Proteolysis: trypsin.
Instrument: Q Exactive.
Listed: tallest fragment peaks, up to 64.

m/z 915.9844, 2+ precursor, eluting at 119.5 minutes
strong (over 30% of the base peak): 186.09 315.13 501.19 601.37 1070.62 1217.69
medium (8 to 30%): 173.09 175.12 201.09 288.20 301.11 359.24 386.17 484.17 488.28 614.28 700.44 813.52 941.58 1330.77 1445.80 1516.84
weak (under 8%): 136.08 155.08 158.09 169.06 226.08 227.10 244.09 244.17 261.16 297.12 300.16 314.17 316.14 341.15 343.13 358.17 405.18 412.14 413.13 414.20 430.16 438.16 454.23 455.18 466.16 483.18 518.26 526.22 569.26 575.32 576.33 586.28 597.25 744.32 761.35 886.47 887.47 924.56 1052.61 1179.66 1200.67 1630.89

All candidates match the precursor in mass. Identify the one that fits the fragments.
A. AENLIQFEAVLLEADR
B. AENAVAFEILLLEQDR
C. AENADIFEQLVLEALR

C fits best.

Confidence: 99%
Marked peaks: {"y1-NH3": 158.09, "a2": 173.09, "y1": 175.12, "internal-NA": 186.09, "b2": 201.09, "internal-EN-H2O": 226.08, "internal-EN": 244.09, "internal-IF": 261.16, "y2": 288.20, "b3-H2O": 297.12, "internal-ADI": 300.16, "internal-NAD": 301.11, "internal-LEA": 314.17, "b3": 315.13, "a4": 358.17, "y3": 359.24, "b4": 386.17, "internal-FEQ": 405.18, "internal-NADI": 414.20, "internal-ENAD": 430.16, "b5-H2O": 483.18, "b5-NH3": 484.17, "y4": 488.28, "b5": 501.19, "internal-IFEQ": 518.26, "a6": 586.28, "b6-NH3": 597.25, "y5": 601.37, "b6": 614.28, "y6": 700.44, "b7-NH3": 744.32, "b7": 761.35, "y7": 813.52, "y8-NH3": 924.56, "y8": 941.58, "y9-H2O": 1052.61, "y9": 1070.62, "y10-NH3": 1200.67, "y10": 1217.69, "y11": 1330.77, "y12": 1445.80, "y13": 1516.84, "y14": 1630.89}